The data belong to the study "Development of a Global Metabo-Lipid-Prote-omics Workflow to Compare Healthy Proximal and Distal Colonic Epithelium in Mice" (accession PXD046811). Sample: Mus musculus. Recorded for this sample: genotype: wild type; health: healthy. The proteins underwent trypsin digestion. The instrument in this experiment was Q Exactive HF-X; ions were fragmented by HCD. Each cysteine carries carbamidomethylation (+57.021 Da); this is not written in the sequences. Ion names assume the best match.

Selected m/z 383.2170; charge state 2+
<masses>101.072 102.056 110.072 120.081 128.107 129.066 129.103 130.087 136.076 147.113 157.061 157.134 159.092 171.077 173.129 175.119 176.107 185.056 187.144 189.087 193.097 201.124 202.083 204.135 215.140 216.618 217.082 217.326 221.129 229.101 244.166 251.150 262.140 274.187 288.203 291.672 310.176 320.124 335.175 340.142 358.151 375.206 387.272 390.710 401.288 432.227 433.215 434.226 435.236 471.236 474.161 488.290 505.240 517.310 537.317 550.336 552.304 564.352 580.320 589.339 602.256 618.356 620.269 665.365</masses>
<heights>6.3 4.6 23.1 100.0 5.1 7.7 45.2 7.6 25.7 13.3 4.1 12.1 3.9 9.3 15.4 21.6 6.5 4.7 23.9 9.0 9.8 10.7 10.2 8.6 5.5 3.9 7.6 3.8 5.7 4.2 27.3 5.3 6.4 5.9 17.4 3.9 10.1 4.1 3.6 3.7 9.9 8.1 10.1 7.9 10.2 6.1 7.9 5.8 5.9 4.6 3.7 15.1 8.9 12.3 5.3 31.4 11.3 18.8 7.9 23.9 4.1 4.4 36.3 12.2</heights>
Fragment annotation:
immonium F: 120.081
y_1: 175.119
y_5: 517.310
y_2: 274.187
a_2: 221.129
Best hit: TFTAAVR
Match confidence: 40%
Also possible: TVYGAVR, 15%
More than one sequence is compatible with the scan.
Neutral mass: 764.419 Da
Probable co-eluting peptide: GYHLLKPMGK/3 at m/z 381.88, with y_1 147.113, y_2 204.135, y_3 335.175, b_3 358.151, y_4 432.227, b_4 471.236